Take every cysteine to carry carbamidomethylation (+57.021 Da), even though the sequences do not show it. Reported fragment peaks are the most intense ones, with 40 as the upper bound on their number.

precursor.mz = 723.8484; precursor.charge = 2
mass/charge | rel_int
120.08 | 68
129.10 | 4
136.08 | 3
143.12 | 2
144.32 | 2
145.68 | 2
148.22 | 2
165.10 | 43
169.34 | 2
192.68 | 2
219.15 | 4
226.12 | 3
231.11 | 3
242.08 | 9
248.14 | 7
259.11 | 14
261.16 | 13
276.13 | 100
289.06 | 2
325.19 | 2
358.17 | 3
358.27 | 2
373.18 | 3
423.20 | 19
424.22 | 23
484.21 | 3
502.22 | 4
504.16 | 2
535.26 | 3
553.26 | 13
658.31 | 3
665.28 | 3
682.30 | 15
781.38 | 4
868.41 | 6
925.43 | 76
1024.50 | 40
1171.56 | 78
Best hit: FQFVGSVEEYNK
ID confidence: confident
Alternative assignments: -
Elemental formula: C67H95N15O21; Calculated monoisotopic mass: 1445.6827 Da; Mass error: -0.3 ppm; Cleavages seen: 9 of 11; Precursor neutral mass: 1445.682 Da; Order not fixed by the main ion series: F1-Q2, N11-K12
Interpreted peaks: 276.13 -> b2 | 1171.56 -> y10 | 925.43 -> y8 | 120.08 -> immonium F | 1024.50 -> y9 | 424.22 -> y3 | 423.20 -> b3 | 682.30 -> y5 | 259.11 -> b2-NH3 | 261.16 -> y2 | 553.26 -> y4 | 248.14 -> a2 | 868.41 -> y7 | 781.38 -> y6 | 129.10 -> y1-H2O | 665.28 -> y5-NH3 | 136.08 -> immonium Y

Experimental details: Organisms in this study: Spodoptera frugiperda and Trichoplusia ni. For digestion, trypsin was used. Charge deconvolution was applied to those fragments whose charge was readable.